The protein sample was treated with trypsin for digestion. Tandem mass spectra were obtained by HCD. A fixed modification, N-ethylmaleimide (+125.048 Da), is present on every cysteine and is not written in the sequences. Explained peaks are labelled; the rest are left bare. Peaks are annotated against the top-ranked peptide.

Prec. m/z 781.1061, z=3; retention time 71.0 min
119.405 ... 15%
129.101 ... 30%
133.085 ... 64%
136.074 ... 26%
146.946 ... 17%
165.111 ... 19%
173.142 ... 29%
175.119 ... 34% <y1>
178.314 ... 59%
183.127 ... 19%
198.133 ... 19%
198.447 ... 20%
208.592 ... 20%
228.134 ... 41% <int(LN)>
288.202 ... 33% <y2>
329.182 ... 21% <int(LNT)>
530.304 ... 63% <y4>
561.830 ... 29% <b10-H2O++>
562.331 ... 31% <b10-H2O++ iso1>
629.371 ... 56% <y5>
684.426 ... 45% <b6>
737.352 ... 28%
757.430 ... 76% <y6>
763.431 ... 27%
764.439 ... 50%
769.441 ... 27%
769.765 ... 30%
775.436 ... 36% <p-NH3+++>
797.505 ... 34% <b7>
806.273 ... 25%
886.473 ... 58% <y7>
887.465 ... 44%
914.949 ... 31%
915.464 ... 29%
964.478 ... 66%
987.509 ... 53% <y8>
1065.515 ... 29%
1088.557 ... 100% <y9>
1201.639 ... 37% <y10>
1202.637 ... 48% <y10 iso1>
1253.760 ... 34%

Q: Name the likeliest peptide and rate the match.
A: KLESLILNTQLTTEQVNQIR
Assignment confidence: very strong, 99%

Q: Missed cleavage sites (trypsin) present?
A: Cleavage was missed after K1, for a total of 1.